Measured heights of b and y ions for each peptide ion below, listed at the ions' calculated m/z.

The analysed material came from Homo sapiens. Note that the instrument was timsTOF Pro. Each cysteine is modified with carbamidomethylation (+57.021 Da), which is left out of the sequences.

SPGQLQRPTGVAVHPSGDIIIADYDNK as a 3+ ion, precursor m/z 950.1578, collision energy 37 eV
```text
370.172 = 598 [b4]
539.246 = 276 [y4]
596.825 = 575 [b12(2+)]
654.273 = 678 [y5]
710.851 = 517 [y13(2+)]
714.889 = 563 [b14(2+)]
725.310 = 598 [y6]
767.416 = 287 [b7]
779.381 = 425 [y14(2+)]
951.478 = 667 [y8]
1062.582 = 1000 [b21(2+)]
1155.614 = 115 [b23(2+)]
1291.712 = 276 [b13]
```

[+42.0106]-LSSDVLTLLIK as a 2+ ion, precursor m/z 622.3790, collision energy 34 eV
```text
243.134 = 711 [b2]
260.197 = 587 [y2]
330.166 = 845 [b3]
373.281 = 928 [y3]
445.193 = 392 [b4]
486.365 = 732 [y4]
544.261 = 557 [b5]
587.413 = 124 [y5]
657.345 = 1000 [b6]
700.497 = 825 [y6]
758.393 = 773 [b7]
799.565 = 907 [y7]
914.592 = 825 [y8]
1001.624 = 103 [y9]
1088.656 = 258 [y10]
```

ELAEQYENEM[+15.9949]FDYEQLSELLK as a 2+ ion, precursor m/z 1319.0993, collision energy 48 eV
```text
314.171 = 600 [b3]
373.281 = 638 [y3]
443.214 = 562 [b4]
502.324 = 375 [y4]
571.272 = 587 [b5]
589.356 = 1000 [y5]
702.440 = 425 [y6]
734.336 = 413 [b6]
830.498 = 462 [y7]
863.378 = 462 [b7]
959.541 = 150 [y8]
977.421 = 663 [b8]
1106.464 = 150 [b9]
1122.604 = 175 [y9]
1237.631 = 363 [y10]
1253.499 = 438 [b10]
1384.699 = 488 [y11]
1531.735 = 337 [y12]
```

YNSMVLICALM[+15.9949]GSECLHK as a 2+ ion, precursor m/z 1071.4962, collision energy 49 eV
```text
278.114 = 379 [b2]
284.172 = 1000 [y2]
365.146 = 712 [b3]
397.256 = 805 [y3]
496.186 = 115 [b4]
557.286 = 460 [y4]
595.254 = 632 [b5]
708.339 = 586 [b6]
821.423 = 126 [b7]
830.383 = 115 [y7]
977.418 = 632 [y8]
981.453 = 759 [b8]
1052.490 = 414 [b9]
1090.502 = 287 [y9]
1161.539 = 230 [y10]
1165.574 = 115 [b10]
1321.570 = 287 [y11]
1434.654 = 241 [y12]
```

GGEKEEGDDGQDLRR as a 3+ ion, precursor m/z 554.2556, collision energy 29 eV
```text
222.656 = 863 [y3(2+)]
244.093 = 882 [b3]
372.709 = 471 [y6(2+)]
430.223 = 735 [y7(2+)]
444.304 = 323 [y3]
487.689 = 529 [b10(2+)]
501.230 = 510 [b5]
516.247 = 824 [y9(2+)]
580.768 = 912 [y10(2+)]
630.273 = 490 [b6]
645.289 = 1000 [y11(2+)]
709.337 = 549 [y12(2+)]
802.321 = 196 [b8]
1102.428 = 510 [b11]
```

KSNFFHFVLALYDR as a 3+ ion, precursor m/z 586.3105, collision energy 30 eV
```text
381.190 = 675 [b6(2+)]
453.209 = 249 [y3]
454.724 = 828 [b7(2+)]
504.259 = 386 [b8(2+)]
560.801 = 218 [b9(2+)]
566.293 = 462 [y4]
567.309 = 289 [y9(2+)]
596.319 = 411 [b10(2+)]
624.314 = 360 [b5]
637.330 = 756 [y5]
714.377 = 472 [y11(2+)]
734.393 = 173 [b12(2+)]
750.414 = 1000 [y6]
761.373 = 162 [b6]
771.399 = 234 [y12(2+)]
814.915 = 228 [y13(2+)]
849.483 = 401 [y7]
908.441 = 406 [b7]
996.551 = 330 [y8]
1007.510 = 340 [b8]
1133.610 = 61 [y9]
```